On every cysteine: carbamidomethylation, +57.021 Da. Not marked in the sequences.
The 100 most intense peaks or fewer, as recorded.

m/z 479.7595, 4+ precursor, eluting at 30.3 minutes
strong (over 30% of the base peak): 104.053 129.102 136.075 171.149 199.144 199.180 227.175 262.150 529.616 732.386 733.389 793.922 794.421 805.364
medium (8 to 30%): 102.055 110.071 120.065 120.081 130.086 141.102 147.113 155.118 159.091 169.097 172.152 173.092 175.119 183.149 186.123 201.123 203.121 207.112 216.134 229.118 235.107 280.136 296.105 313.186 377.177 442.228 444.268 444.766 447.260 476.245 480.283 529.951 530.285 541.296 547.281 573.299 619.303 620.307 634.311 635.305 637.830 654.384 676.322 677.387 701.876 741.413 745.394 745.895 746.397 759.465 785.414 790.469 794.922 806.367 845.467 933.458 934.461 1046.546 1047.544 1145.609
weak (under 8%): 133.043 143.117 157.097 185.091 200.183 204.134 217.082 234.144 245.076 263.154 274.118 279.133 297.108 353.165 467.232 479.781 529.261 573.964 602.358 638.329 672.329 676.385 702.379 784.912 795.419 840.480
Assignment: VVMPSKEVIKEEAVDSR (prob. 0.99)
Modifications: none
Chemical formula: C82H142N22O28S
Intensity explained: 45%
Bonds covered: 15 of 16
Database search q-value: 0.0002
From protein: Microtubule-associated protein futsch-like (LOC116298974, A0A6P8ICI1)
Precursor neutral mass: 1915.009 Da
Order not fixed by the main ion series: none
Assigned peaks: 102.055 imm E, 104.053 imm M, 171.149 a2+, 172.152 a2+ isotope, 175.119 y1+, 199.144 b2+, 262.150 y2+, 263.154 y2+ isotope, 313.186 int(PSK), 377.177 y3+, 442.228 int(PSKE), 467.232 y8++, 476.245 y4+, 529.616 y14+++, 529.951 y14+++ isotope, 530.285 y14+++ 2nd isotope, 541.296 int(PSKEV), 547.281 y5+, 573.299 y15+++, 637.830 y11++, 638.329 y11++ isotope, 654.384 int(PSKEVI), 676.322 y6+, 701.876 y12++, 702.379 y12++ isotope, 745.394 y13++, 745.895 y13++ isotope, 746.397 y13++ 2nd isotope, 784.912 y14-H2O++, 785.414 y14-NH3++, 793.922 y14++, 794.421 y14++ isotope, 794.922 y14++ 2nd isotope, 795.419 y14++ 3rd isotope, 805.364 y7+, 806.367 y7+ isotope, 933.458 y8+, 934.461 y8+ isotope, 1046.546 y9+, 1047.544 y9+ isotope, 1145.609 y10+

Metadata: Sample: Actinia fragacea. The sample: extract: SDT buffer protein extract, trypsin digest. Protease for the digest: trypsin. Mass spectrometer: Q Exactive HF.